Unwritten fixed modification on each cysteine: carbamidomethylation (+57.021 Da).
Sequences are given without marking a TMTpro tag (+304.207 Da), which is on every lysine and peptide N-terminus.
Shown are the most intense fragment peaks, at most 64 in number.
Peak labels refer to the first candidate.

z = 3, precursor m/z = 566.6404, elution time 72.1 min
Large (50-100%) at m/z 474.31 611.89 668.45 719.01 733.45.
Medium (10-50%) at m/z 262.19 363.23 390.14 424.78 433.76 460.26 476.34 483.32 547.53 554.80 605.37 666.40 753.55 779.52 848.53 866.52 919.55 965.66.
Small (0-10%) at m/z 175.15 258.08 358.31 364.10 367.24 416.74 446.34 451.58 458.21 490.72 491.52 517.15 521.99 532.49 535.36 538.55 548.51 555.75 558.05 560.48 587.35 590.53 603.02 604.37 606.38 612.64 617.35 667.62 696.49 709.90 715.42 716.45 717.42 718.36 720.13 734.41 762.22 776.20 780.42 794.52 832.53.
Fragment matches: 175.15: y1 +R | 262.19: y2 +S | 363.23: y3 +T | 476.34: y4 +L | 605.37: y5 +E | 733.45: y6 +Q | 367.24: y6 2+ | 832.53: y7 +V | 416.74: y7 2+ | 919.55: y8 +S | 460.26: y8 2+ | 535.36: b2 +TE | 666.40: b3 +M | 779.52: b4 +L | 866.52: b5 +S | 433.76: b5 2+ | 965.66: b6 +V | 483.32: b6 2+ | 547.53: b7 2+ +Q | 611.89: b8 2+ +E | 668.45: b9 2+ +L | 719.01: b10 2+ +T | 587.35: y5-H2O | 715.42: y6-H2O | 848.53: b5-H2O | 474.31: b6-H2O 2+ | 709.90: b10-H2O 2+ | 753.55: b11-H2O 2+ | 364.10: y3 isotope | 606.38: y5 isotope | 734.41: y6 isotope | 780.42: b4 isotope
Matches:
1. TEMLSVQELTSR	0.99
Molecular formula: C65[13C]7H125N17[15N]2O25S; Theoretical neutral mass: 1696.8990 Da; Error: +0.2 ppm; Explained intensity: 77%; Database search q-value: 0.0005; Observed mass: 1696.899 Da

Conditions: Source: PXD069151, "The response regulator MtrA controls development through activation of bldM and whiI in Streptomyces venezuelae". Species sampled: Streptomyces venezuelae. The sample: strain: NRRL B-65442; material: mycelium from agar colonies; time: 5 days; mixed channels: wild type and mtrA deletion, each on MYM agar and R2YE agar; genome: NZ_CP018074.1. Protease for the digest: trypsin. MS2 spectra: CID, acquired on Orbitrap Eclipse. Fragment tolerance: 0.5 m/z.